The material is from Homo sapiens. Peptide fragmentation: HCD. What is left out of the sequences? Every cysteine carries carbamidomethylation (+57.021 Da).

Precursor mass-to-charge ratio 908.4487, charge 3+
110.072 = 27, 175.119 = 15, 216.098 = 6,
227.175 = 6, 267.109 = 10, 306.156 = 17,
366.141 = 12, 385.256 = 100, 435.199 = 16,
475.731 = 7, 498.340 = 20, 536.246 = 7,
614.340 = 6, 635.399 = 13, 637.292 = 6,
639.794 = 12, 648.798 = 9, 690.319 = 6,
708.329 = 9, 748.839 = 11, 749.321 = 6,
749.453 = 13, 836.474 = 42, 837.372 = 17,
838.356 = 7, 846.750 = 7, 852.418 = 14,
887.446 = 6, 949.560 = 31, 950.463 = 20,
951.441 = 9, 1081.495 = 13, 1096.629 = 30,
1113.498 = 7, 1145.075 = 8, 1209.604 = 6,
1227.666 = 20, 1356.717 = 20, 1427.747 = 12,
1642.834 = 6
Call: PAHETTAELMNTAEMFLSNHIPLR
Reliability: 0.99
Other possibilities: -
Molecular formula: C118H187N33O37S2 | Error: +1.3 ppm | Explained intensity: 90% | Protein match: UDP-glucose:glycoprotein glucosyltransferase 1 (UGGT1, Q9NYU2) | Residues: 505-528 | Neutral mass: 2722.324 Da
Identified fragments: [(175.12, "y1"), (385.26, "y3"), (498.34, "y4"), (635.40, "y5"), (836.47, "y7"), (949.56, "y8"), (1096.63, "y9"), (1227.67, "y10"), (614.34, "y10^2+"), (1356.72, "y11"), (1427.75, "y12"), (1642.83, "y14"), (887.45, "y15^2+"), (1145.08, "y20^2+"), (1209.60, "y21^2+"), (852.42, "y22^3+"), (306.16, "b3"), (435.20, "b4"), (536.25, "b5"), (637.29, "b6"), (708.33, "b7"), (837.37, "b8"), (950.46, "b9"), (475.73, "b9^2+"), (1081.50, "b10"), (648.80, "b12^2+"), (748.84, "b14^2+"), (1113.50, "b20^2+"), (690.32, "b7-18"), (639.79, "b12-18^2+"), (216.10, "internal-NT"), (267.11, "internal-HE"), (110.07, "imm H")]